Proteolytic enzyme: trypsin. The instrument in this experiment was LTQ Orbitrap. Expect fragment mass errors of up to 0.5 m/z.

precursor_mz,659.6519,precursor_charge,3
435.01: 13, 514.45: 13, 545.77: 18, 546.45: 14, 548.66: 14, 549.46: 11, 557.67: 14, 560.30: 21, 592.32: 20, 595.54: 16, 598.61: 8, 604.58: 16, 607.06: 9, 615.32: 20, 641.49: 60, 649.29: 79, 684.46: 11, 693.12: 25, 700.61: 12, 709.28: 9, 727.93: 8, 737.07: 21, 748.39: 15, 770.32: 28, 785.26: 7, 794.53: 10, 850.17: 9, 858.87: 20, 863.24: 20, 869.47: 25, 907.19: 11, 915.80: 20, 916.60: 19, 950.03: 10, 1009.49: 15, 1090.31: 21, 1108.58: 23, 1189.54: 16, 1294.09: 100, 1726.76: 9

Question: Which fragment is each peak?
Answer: 592.32 = y5 | 649.29 = y6 +G | 748.39 = y7 +V | 1108.58 = y11 | 604.58 = y12^2+ +V | 709.28 = y14^2+ +PI | 560.30 = b5 | 770.32 = b7 +PI | 869.47 = b8 +V | 514.45 = b10^2+ +GT | 557.67 = b11^2+ +S | 615.32 = b12^2+ +D | 737.07 = b15^2+ +VGS | 794.53 = b16^2+ +D | 915.80 = b18^2+ +EN | 545.77 = y11-18^2+ | 1189.54 = y12-18 | 595.54 = y12-18^2+ | 700.61 = y14-18^2+ | 684.46 = b14-18^2+ | 727.93 = b15-18^2+ | 785.26 = b16-18^2+ | 850.17 = b17-18^2+ | 858.87 = b17^2+ or y17-18^2+

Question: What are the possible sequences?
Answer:
1. NKDTTPIVGTSDVGSDENK - very high, 99%

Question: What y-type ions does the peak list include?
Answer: y5, y6, y7, y11, y12 and y14.